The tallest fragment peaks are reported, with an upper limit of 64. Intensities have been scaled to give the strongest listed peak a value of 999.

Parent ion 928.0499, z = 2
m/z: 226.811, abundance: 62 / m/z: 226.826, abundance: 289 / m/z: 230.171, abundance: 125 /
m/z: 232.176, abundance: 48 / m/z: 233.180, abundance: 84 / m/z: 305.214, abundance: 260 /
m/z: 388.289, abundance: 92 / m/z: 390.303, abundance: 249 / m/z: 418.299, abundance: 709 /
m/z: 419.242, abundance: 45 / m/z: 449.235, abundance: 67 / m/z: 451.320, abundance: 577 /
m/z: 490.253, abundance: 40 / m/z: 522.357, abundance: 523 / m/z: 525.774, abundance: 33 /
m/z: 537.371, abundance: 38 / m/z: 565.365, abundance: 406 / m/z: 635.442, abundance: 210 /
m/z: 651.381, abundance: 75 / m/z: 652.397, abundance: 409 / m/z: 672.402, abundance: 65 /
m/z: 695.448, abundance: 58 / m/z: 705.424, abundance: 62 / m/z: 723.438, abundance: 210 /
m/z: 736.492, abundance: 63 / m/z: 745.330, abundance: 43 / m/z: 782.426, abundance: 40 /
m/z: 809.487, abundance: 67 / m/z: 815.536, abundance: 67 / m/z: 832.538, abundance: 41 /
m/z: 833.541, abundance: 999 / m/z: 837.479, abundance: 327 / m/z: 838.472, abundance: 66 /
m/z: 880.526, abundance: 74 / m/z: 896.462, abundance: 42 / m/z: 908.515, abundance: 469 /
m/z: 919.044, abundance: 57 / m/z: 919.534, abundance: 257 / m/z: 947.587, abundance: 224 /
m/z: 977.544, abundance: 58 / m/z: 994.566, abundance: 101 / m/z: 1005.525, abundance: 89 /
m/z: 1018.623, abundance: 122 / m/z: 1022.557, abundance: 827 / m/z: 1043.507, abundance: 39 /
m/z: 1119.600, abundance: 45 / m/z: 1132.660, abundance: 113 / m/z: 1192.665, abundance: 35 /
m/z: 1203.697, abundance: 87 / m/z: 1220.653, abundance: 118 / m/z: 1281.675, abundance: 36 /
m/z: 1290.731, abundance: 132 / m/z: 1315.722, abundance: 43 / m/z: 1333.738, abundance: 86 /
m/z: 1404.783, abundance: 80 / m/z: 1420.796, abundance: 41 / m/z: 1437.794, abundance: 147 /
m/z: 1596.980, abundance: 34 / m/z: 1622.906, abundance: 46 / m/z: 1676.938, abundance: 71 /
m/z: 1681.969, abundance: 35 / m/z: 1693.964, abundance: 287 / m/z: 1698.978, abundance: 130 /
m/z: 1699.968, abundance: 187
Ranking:
  [TMTpro]-IFSANANPTLAK[TMTpro] (confidence 0.99)
Mods: a TMTpro tag on the N-terminus and a TMTpro tag on K12
Calculated mass: 1854.0860 Da
Cleavages seen: 11 of 11
Observed mass: 1854.085 Da
Order not fixed by the main ion series: none
Peak identities:
- y1, 451.32
- y2, 522.36
- y3, 635.44
- y4, 736.49
- y5, 833.54
- y6, 947.59
- y7, 1018.62
- y8, 1132.66
- y9, 1203.70
- y10, 1290.73
- y11, 1437.79
- b1, 418.30
- b2, 565.37
- b3, 652.40
- b4, 723.44
- b5, 837.48
- b6, 908.52
- b7, 1022.56
- b8, 1119.60
- b9, 1220.65
- b10, 1333.74
- b11, 1404.78
- y5-H2O, 815.54
- y11-NH3, 1420.80
- b4-H2O, 705.42
- b7-NH3, 1005.53
- b10-H2O, 1315.72
- a1, 390.30
- a2, 537.37
- a5, 809.49
- a6, 880.53
- a7, 994.57
- a9, 1192.67
- precursor-H2O++, 919.04
- precursor-NH3++, 919.53
- tag ion, 305.21

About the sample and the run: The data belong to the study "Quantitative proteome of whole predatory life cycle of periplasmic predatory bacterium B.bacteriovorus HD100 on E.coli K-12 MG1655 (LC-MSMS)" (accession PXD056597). Species sampled: Bdellovibrio bacteriovorus HD100. Enzyme used for proteolysis: trypsin. These spectra were measured on Orbitrap Fusion Lumos.